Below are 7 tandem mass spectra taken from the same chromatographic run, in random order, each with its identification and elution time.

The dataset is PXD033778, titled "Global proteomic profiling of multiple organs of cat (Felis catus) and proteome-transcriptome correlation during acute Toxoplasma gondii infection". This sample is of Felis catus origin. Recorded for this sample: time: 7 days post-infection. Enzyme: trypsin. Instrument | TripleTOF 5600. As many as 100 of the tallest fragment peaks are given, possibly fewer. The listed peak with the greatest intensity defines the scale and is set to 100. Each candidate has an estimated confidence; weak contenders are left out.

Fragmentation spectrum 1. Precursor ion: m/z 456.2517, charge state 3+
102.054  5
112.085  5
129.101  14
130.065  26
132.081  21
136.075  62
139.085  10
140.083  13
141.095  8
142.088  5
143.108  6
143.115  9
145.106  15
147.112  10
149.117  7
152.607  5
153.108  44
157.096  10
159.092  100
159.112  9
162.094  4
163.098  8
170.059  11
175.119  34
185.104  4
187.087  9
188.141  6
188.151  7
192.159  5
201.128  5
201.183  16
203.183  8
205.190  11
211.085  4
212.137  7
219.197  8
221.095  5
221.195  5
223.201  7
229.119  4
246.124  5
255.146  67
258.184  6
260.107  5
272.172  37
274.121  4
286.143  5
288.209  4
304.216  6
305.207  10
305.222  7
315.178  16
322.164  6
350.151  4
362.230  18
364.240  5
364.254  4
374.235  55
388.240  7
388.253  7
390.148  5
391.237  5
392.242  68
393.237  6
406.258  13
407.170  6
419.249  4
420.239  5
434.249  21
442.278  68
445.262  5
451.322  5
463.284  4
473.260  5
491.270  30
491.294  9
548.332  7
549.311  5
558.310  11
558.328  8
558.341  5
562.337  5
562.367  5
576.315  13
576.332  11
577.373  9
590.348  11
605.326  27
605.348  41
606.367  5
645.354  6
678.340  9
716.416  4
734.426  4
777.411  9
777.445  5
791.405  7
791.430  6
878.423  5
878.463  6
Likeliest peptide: [+304.2054]-SPSWYGIPR (confidence 0.99)
Fragment matches: y1 175.119; y2 272.172; y4 442.278; y5 605.348; y6 791.430; y7 878.463; b1 392.242; b3 576.332; y2-NH3 255.146; b3-H2O 558.328; a1 364.254; a3 548.332; internal WYG 407.170; imm Y 136.075; imm W 159.092
Retention time: 31.7 min

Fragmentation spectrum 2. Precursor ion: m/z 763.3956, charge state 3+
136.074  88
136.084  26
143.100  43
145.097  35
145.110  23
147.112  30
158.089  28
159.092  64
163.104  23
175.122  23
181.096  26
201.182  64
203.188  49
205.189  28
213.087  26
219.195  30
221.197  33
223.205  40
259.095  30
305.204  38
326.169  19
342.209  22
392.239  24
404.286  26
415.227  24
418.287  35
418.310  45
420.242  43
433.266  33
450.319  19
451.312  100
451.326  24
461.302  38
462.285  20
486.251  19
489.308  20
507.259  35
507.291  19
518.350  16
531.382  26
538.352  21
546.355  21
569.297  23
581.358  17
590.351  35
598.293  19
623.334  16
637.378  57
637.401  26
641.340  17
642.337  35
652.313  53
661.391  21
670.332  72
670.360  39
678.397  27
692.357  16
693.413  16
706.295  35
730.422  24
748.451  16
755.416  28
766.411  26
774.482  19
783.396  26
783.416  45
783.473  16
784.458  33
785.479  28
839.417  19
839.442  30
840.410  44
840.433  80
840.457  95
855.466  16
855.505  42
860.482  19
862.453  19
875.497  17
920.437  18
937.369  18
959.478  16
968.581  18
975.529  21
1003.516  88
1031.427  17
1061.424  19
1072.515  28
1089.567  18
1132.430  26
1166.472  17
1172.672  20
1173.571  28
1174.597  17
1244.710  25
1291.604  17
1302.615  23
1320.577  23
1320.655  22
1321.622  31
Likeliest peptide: [+304.2054]-DSYLGYSTELAFWK[+304.2054] (confidence 0.90)
Fragment matches: y1 451.312; y2 637.401; y3 784.458; y4 855.505; y5 968.581; b1 420.242; b3 670.332; b4 783.416; b5 840.433; b6 1003.516; b3-H2O 652.313; b7-H2O 1072.515; b8-H2O 1173.571; b9-H2O 1302.615; a1 392.239; a3 642.337; a4 755.416; imm Y 136.074; imm W 159.092
Retention time: 46.4 min

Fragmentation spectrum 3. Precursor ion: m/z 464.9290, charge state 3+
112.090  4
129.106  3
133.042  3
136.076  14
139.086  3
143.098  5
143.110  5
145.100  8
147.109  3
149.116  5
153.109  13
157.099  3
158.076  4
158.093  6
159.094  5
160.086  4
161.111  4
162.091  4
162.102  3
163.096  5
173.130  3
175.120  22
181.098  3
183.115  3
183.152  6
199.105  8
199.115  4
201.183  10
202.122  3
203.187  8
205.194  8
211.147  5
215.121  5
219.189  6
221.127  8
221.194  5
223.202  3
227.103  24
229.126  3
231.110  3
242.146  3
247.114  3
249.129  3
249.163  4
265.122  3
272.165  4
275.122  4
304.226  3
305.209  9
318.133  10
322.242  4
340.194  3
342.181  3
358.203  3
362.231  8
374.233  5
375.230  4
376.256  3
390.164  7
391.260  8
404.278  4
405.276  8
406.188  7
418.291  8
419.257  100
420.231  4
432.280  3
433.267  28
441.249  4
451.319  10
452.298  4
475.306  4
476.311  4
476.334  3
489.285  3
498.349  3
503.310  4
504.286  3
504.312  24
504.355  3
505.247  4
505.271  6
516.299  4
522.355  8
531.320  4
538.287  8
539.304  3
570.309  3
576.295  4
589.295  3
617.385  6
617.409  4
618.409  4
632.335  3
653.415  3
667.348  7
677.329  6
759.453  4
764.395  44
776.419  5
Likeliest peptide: [+304.2054]-GAALVTAVAC[+57.0215]R (confidence 0.90)
Fragment matches: y1 175.120; y3 406.188; y4 505.247; y5 576.295; y6 677.329; y7 776.419; b1 362.231; b2 433.267; b3 504.312; b4 617.385; y1-NH3 158.093; a2 405.276; a3 476.311; imm C(cam) 133.042; whole tag 305.209
Retention time: 30.9 min

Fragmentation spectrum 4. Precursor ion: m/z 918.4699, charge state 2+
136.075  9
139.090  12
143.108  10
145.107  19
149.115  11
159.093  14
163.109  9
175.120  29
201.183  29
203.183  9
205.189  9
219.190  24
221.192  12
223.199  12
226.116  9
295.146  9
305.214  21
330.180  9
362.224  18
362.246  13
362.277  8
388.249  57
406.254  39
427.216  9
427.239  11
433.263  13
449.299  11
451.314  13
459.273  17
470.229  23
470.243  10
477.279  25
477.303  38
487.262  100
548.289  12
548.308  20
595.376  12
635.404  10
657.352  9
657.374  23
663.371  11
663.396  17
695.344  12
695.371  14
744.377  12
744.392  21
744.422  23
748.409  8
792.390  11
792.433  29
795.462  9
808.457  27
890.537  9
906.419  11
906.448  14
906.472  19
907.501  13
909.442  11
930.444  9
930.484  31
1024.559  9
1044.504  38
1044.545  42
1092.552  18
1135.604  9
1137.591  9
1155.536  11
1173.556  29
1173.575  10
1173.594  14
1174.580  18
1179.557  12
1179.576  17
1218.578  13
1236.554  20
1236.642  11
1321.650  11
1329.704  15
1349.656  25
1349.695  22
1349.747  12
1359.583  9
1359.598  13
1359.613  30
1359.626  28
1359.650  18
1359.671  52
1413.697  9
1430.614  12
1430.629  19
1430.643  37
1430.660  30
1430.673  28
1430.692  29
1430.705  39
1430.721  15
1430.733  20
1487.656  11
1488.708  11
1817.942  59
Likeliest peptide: [+304.2054]-TAWENWSGLPGASR (confidence 0.99)
Fragment matches: y1 175.120; y5 487.262; y7 657.374; y8 744.392; y9 930.484; y10 1044.504; y11 1173.556; y12 1359.650; y13 1430.673; b1 406.254; b2 477.303; b3 663.371; b4 792.433; b5 906.472; b6 1092.552; b7 1179.576; b9 1349.695; y5-NH3 470.229; y11-H2O 1155.536; b8-H2O 1218.578; a2 449.299; imm W 159.093; whole tag 305.214
Retention time: 37.8 min

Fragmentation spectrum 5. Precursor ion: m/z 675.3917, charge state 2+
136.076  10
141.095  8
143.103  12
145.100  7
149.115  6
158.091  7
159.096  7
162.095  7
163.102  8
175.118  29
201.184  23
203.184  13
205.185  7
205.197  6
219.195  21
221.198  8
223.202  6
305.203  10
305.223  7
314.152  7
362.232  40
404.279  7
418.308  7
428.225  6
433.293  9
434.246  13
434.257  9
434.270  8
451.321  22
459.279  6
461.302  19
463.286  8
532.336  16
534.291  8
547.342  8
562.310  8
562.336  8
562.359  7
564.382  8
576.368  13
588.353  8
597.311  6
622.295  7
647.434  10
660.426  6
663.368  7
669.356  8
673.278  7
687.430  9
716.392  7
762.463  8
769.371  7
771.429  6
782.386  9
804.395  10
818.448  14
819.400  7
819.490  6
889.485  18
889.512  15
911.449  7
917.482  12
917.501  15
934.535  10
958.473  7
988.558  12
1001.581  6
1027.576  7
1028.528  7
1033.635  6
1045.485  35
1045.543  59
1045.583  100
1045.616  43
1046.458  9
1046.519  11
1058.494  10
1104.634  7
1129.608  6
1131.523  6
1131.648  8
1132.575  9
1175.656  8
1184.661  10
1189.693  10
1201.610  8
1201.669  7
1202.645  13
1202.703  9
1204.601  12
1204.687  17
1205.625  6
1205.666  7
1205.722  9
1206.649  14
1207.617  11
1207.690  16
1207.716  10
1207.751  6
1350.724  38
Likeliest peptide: [+304.2054]-GVAMVTAVAAR (confidence 0.99)
Fragment matches: y1 175.118; y6 588.353; y8 818.448; y9 889.485; y10 988.558; b1 362.232; b2 461.302; b3 532.336; b4 663.368; b5 762.463; b7 934.535; b9 1104.634; b10 1175.656; y1-NH3 158.091
Retention time: 30.9 min

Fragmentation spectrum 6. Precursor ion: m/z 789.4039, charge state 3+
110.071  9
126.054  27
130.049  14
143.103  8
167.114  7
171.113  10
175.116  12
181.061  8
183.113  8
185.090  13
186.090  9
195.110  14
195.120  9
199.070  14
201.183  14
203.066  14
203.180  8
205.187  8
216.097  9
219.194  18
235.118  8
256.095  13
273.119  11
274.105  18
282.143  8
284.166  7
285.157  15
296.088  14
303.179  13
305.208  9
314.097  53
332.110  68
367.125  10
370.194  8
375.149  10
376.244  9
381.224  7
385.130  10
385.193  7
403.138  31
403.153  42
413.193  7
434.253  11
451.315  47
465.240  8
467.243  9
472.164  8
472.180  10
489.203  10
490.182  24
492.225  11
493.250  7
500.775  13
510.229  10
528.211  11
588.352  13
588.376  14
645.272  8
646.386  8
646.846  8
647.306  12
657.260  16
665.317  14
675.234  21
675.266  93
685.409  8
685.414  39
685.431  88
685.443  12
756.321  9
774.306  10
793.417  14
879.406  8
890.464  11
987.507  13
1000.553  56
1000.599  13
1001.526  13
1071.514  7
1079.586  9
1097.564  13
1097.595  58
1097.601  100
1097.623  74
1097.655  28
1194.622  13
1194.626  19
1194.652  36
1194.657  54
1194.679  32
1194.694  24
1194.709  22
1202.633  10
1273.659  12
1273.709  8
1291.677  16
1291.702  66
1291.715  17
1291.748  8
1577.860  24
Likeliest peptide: [+42.0106]-SSDASQGVVTTPPPPSMPHK[+304.2054] (confidence 0.99)
Fragment matches: y1 451.315; y2 588.376; y3 685.431; y6 1000.553; y6²⁺ 500.775; y7 1097.601; y8 1194.657; y9 1291.715; b1 130.049; b3 332.110; b4 403.153; b5 490.182; b7 675.266; y7-H2O 1079.586; y9-H2O 1273.709; b2-H2O 199.070; b3-H2O 314.097; b4-H2O 385.130; b5-H2O 472.164; b7-H2O 657.260; b8-H2O 756.321; a4 375.149; internal SQG 273.119; internal SDA 274.105; internal PPS 282.143; internal QGV 285.157; imm H 110.071
Retention time: 27.1 min

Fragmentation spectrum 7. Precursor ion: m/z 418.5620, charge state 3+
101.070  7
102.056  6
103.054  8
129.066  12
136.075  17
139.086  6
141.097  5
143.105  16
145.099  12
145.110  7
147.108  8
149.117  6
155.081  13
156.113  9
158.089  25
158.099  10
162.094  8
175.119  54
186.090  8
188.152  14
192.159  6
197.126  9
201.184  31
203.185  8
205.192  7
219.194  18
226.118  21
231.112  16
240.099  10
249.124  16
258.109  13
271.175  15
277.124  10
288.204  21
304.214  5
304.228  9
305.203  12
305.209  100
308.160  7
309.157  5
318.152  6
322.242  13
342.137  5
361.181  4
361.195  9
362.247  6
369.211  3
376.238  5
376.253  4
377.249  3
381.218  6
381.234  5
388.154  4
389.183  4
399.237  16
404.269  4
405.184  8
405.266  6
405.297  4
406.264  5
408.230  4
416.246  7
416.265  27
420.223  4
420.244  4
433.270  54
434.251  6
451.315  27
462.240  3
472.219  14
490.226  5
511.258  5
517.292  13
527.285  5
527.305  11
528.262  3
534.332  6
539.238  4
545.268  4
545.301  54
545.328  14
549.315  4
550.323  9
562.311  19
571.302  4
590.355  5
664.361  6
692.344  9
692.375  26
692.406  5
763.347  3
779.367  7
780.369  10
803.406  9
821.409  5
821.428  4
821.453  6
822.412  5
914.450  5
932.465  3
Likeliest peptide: [+304.2054]-QEFEQLR (confidence 0.99)
Fragment matches: y1 175.119; y2 288.204; y3 416.265; y4 545.301; y5 692.375; y6 821.409; b1 433.270; b2 562.311; y2-NH3 271.175; y3-NH3 399.237; y4-H2O 527.285; y6-H2O 803.406; b3-NH3 692.344; imm Q 101.070; imm E 102.056; y6+i 822.412
Retention time: 25.4 min